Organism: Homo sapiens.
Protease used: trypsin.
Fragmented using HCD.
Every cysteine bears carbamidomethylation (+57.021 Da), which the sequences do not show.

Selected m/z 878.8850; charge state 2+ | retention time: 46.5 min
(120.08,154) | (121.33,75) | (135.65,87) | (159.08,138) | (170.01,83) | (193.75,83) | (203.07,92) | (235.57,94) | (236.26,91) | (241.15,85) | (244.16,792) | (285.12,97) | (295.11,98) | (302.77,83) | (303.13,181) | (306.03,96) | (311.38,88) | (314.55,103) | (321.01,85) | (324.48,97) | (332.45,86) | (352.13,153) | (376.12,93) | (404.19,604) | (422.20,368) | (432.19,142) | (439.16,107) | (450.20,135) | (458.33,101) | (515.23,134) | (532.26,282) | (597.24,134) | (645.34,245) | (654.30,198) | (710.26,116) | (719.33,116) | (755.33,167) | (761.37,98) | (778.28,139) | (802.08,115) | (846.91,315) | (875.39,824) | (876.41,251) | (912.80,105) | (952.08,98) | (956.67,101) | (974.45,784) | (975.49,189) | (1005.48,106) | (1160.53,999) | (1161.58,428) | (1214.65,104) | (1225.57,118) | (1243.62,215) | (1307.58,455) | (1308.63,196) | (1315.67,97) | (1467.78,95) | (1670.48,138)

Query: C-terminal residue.
It is lysine (K).

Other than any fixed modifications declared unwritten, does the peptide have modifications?
The answer is yes: oxidation on M6.

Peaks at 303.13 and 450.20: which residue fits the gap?
A difference of 147.07 is observed; it matches phenylalanine (F), residue mass 147.07.

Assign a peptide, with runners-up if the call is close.
TGSGFM(ox)WVDDIQCPK (prob. 99%)

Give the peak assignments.
244.16: y2; 404.19: y3; 532.26: y4; 645.34: y5; 875.39: y7; 974.45: y8; 1160.53: y9; 1307.58: y10; 654.30: y10^2; 159.08: b2; 303.13: b4; 450.20: b5; 597.24: b6; 515.23: y4-NH3; 719.33: y11-NH3^2; 285.12: b4-H2O; 432.19: b5-H2O; 422.20: a5; 295.11: FM(ox) internal; 352.13: GFM(ox) internal; 439.16: SGFM(ox) internal; 120.08: immonium F

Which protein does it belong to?
Scavenger receptor cysteine-rich type 1 protein M160 (CD163L1, Q9NR16), residues 1200 to 1214.

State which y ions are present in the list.
y2, y3, y4, y5, y7, y8, y9 and y10.